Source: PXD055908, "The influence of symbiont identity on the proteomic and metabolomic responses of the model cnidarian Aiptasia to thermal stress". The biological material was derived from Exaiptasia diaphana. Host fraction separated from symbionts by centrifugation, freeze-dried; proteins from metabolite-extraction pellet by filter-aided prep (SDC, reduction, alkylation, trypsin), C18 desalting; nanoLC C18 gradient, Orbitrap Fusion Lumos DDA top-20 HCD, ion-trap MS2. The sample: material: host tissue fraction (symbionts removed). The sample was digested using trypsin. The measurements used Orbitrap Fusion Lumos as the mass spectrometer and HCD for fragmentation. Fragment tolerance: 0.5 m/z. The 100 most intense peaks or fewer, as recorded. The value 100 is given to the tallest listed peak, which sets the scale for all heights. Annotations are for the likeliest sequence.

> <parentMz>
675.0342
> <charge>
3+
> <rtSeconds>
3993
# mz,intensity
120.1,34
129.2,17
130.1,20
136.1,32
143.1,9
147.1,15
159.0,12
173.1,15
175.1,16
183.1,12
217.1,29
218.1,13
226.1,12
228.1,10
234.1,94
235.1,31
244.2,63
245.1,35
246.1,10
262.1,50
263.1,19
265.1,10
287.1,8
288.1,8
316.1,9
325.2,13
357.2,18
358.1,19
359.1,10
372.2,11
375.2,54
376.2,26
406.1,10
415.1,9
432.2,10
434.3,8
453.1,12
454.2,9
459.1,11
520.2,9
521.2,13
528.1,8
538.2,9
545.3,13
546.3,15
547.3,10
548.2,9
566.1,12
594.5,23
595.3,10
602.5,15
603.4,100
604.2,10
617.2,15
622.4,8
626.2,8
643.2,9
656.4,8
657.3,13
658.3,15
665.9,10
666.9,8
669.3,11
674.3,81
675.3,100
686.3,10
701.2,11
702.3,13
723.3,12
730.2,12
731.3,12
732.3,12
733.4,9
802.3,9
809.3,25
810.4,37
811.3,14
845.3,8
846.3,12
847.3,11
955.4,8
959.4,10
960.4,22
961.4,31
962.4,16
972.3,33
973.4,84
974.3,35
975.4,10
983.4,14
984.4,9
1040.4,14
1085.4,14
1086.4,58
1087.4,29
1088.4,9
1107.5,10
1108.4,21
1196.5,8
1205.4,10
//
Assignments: 130.1 is y1-NH3; 136.1 is Imm-Y; 147.1 is y1; 265.1 is a2; 372.2 is y3 or b3-H2O; 459.1 is y4; 521.2 is y10++ or b10++; 617.2 is b5; 686.3 is y6; 810.4 is b7-NH3; 811.3 is b7-NH3 isotope; 983.4 is b9 or y9; 1040.4 is y10 or b10; 1196.5 is y12
Assignment: YEPINPIGVGPTVQVSPQK - probable, 85%
Chemical formula: C92H147N23O28; Mass error: +1.1 ppm; Matched intensity: 11%; Backbone bonds with an ion: 5 of 18; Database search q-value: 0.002; Source protein: Integrin beta (A0A913WWA3); Residues: 77-95; Organism: Exaiptasia diaphana; Order taken from the database: Y1-N5, P6-I7, G8-V13, Q14-V15, S16-Q18